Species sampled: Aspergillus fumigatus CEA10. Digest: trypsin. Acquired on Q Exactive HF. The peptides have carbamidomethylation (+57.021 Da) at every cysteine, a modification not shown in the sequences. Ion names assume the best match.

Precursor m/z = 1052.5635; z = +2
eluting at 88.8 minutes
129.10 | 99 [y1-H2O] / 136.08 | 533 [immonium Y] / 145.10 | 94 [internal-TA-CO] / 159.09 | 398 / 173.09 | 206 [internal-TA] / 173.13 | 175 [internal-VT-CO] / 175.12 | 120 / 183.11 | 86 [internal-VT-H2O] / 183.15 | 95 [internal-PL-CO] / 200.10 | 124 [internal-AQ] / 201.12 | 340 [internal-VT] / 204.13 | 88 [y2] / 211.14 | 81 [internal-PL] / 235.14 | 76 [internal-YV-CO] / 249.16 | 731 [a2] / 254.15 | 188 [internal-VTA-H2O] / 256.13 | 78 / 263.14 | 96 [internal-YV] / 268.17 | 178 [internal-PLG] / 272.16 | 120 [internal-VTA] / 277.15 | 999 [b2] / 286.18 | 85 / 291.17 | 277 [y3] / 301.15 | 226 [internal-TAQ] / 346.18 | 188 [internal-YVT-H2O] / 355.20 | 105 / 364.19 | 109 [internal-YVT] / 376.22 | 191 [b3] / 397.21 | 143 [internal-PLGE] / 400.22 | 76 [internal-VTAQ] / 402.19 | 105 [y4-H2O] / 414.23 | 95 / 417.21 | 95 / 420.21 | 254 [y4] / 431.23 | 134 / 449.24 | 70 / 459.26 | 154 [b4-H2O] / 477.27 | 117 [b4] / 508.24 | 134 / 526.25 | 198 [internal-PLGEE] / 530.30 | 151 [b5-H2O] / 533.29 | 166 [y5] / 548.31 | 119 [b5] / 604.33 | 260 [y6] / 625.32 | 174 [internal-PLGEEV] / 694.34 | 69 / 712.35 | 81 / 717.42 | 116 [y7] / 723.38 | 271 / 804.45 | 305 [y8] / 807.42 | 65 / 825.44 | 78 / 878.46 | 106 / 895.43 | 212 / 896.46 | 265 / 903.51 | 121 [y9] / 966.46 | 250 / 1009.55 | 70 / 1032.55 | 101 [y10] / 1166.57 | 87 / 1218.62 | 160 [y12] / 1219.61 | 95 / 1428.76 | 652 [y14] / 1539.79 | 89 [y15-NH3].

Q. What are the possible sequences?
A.
* LYVTAQPLGEEVSLAIESGK: firm, 99%

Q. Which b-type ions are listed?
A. b2, b3, b4 and b5.